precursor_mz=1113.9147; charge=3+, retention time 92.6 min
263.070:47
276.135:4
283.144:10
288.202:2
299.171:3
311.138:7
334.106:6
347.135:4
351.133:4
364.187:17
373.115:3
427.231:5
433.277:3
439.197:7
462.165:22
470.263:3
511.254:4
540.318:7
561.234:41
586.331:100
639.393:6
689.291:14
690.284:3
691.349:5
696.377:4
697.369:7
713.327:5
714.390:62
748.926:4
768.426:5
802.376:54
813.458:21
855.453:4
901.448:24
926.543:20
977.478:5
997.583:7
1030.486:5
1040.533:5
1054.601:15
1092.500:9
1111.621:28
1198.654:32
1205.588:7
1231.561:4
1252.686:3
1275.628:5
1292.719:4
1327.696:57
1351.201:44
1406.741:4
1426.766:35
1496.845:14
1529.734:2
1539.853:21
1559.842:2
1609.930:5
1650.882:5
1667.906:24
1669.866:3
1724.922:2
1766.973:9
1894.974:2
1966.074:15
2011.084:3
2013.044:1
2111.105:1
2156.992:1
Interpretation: SIYFQPPSFYVSAQDLPNIENGGVAVLTGKK
Conf.: 90%
Mods: none
Error: +1.1 ppm
Share of listed intensity explained: 11%
Backbone bonds with an ion: 7 of 30
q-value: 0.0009
Taxon: Mus musculus
Measured neutral mass: 3338.722 Da
Order taken from the database: S1-Y3, P6-V11, S12-D15, P17-L27, T28-K31
Marked peaks: [(433.277, "y(4)"), (1496.845, "y(15)"), (748.926, "y(15)++"), (1609.930, "y(16)"), (2011.084, "y(20)"), (1351.201, "y(26)++"), (364.187, "b(3)"), (511.254, "b(4)"), (1406.741, "y(27)-NH3++")]

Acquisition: The sample is from Mus musculus. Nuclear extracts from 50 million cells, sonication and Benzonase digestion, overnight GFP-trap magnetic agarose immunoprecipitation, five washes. The sample: material: nuclear extract; extract: GFP-trap immunoprecipitate. Proteolysis: trypsin. Setup: Q Exactive HF-X, HCD.